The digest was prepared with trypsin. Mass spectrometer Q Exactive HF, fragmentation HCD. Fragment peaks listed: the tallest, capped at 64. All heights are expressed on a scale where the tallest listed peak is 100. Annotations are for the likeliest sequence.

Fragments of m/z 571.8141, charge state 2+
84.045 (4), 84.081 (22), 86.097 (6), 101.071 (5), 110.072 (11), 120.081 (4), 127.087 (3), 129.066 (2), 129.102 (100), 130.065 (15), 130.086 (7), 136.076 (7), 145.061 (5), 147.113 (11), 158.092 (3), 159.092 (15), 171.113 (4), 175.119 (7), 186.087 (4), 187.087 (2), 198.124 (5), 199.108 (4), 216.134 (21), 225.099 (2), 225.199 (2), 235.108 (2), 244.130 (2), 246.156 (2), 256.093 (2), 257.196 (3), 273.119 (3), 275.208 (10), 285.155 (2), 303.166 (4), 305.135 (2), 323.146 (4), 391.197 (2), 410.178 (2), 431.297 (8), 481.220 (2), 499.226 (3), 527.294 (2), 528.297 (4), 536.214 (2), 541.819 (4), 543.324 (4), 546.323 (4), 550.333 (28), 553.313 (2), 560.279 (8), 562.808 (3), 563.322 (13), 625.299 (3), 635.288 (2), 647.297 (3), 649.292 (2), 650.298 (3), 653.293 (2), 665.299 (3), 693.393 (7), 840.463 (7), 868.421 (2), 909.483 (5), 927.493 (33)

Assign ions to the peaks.
| m/z | ion |
|---|---|
| 147.113 | y1+ |
| 275.208 | y2+ |
| 431.297 | y4+ |
| 546.323 | y5+ |
| 693.393 | y6+ |
| 840.463 | y7+ |
| 927.493 | y8+ |
| 528.297 | y9++ |
| 216.134 | b2+ |
| 303.166 | b3+ |
| 868.421 | b8+ |
| 129.102 | y1-H2O+ |
| 130.086 | y1-NH3+ |
| 257.196 | y2-H2O+ |
| 909.483 | y8-H2O+ |
| 198.124 | b2-H2O+ |
| 199.108 | b2-NH3+ |
| 285.155 | b3-H2O+ |
| 562.808 | parent-H2O++ |
| 84.081 | immonium K-NH3 |
| 120.081 | immonium F |

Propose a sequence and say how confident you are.
- SKSFFDGVKK | 99%

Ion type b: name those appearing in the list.
b2, b3 and b8.

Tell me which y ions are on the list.
y1, y2, y4, y5, y6, y7, y8 and y9.